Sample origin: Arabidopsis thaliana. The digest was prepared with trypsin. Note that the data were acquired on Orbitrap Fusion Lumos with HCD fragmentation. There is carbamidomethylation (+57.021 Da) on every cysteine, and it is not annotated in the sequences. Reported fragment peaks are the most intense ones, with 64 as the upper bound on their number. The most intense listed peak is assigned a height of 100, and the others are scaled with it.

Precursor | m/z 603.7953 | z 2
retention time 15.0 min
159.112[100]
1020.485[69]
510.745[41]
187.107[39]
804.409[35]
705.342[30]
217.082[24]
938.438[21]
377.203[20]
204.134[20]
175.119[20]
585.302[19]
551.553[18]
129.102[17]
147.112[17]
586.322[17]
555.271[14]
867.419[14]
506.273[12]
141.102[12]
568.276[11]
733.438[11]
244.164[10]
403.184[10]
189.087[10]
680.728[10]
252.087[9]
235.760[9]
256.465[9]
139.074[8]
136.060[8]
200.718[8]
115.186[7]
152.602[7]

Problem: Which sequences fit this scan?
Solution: SVSEVEEKDGK
Confidence: 99%
Alternatives: nothing close

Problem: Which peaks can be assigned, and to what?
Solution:
ion	m/z
y1-H2O	129.102
y1	147.112
a2	159.112
b2	187.107
int SE-CO	189.087
y2	204.134
int SE	217.082
b4	403.184
y9^2+	510.745
y6	705.342
y7	804.409
y9	1020.485

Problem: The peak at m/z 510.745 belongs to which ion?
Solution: The m/z 510.745 peak is y9^2+, meaning the last 9 residues (SEVEEKDGK), charge 2+.

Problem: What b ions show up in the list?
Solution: b2 and b4.

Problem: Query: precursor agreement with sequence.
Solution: Theoretical m/z 603.7961; mass error -1.3 ppm.

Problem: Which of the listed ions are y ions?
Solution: y1, y2, y6, y7 and y9.